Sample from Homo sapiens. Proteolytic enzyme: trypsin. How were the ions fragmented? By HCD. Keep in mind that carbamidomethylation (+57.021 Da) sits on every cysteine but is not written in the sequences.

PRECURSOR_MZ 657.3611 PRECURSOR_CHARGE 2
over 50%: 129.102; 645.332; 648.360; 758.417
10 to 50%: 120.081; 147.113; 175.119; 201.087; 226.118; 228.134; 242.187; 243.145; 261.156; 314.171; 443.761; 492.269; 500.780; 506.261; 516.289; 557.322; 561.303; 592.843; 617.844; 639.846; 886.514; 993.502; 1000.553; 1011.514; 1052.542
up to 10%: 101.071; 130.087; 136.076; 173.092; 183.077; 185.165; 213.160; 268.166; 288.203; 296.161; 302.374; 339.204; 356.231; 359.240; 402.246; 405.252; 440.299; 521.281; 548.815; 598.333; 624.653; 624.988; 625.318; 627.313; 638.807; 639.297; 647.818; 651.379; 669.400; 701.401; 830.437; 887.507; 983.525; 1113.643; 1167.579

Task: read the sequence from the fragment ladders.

At charge 2+, a precursor m/z of 657.3611 gives a neutral mass of 1312.708 Da.

Reading the y ions from the C-terminus, with water plus a proton (19.018) as the start:
y1 175.119: +156.101 = R
y2 288.203: +113.084 = L/I
y3 402.246: +114.043 = N
y4 516.289: +114.043 = N
y5 645.332: +129.043 = E
y6 758.417: +113.085 = L/I
y7 886.514: +128.097 = K
y8 1000.553: +114.039 = N
y9 1113.643: +113.090 = L/I
What remains between the final y ion and the whole peptide (MH+)? 200.07 = perhaps A + E (order unknown)

b-ion series, N-terminus onward, starting at 1.007 (a proton):
b2 201.087: +200.080 = perhaps A + E (order unknown)
b3 314.171: +113.084 = L/I
b? 669.400: +355.229 = a gap that this step does not resolve

Reading, N- to C-terminus: {200.080}LNKLENNLR (unresolved stretches are given as masses). I and L are not distinguished.

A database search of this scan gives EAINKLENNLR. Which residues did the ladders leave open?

- EA: calculated 200.080, observed 200.080
Whole peptide: calculated 1312.710 Da, measured 1312.708.

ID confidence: secure, 99%
Fragment ions: 175.119 (y1) | 288.203 (y2) | 402.246 (y3) | 516.289 (y4) | 645.332 (y5) | 758.417 (y6) | 886.514 (y7) | 443.761 (y7^2+) | 1000.553 (y8) | 500.780 (y8^2+) | 1113.643 (y9) | 557.322 (y9^2+) | 592.843 (y10^2+) | 201.087 (b2) | 314.171 (b3) | 669.400 (b6) | 983.525 (y8-NH3) | 492.269 (y8-NH3^2+) | 548.815 (y9-NH3^2+) | 183.077 (b2-H2O) | 296.161 (b3-H2O) | 651.379 (b6-H2O) | 561.303 (b10-H2O^2+) | 173.092 (a2) | 648.360 (precursor-H2O^2+) | 228.134 (internal-IN) | 242.187 (internal-KL) | 243.145 (internal-NK) | 356.231 (internal-INK)